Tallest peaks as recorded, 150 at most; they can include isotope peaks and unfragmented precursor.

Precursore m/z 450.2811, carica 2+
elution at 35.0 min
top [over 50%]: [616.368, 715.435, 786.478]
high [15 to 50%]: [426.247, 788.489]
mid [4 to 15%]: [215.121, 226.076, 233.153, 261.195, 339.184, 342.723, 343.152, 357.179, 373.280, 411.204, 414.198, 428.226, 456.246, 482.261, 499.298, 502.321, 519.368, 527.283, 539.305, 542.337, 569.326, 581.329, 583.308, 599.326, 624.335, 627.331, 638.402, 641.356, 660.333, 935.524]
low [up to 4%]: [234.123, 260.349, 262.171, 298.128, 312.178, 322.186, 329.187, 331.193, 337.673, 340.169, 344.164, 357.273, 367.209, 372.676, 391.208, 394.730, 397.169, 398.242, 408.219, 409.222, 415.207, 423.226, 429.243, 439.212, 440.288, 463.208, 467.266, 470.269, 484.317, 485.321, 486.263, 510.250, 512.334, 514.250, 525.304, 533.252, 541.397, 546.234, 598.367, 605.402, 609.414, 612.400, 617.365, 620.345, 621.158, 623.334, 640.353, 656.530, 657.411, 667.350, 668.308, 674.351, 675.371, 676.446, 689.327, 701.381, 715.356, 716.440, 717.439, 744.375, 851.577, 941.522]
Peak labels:
y3 +ILK: 373.28
y4 +E: 502.32
y5 +N: 616.37
y6 +V: 715.44
y7 +A: 786.48
b4: 398.24
b5 +E: 527.28
y4-H2O: 484.32
y5-H2O: 598.37
b5-NH3: 510.25
b6-NH3: 623.33
internal NEI: 357.18
internal AVNE: 414.20
internal VNEI: 456.25
y4-H2O 13C: 485.32
y6 13C: 716.44
Candidate sequences:
1. LAVNEILK - very strong
PTMs: none
Error: -1.2 ppm
Backbone bonds with an ion: 5 of 7
Protein: 5'-nucleotidase SurE (surE, A5FK02)
Protein positions: 83-90
Protein's organism: Flavobacterium johnsoniae
Observed mass: 898.548 Da
Residues whose order the peaks leave open: I6-K8

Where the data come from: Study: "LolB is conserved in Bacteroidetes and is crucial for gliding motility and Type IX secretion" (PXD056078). Species of origin: Flavobacterium johnsoniae. Protein digestion was performed with trypsin. Spectra were acquired on timsTOF Pro.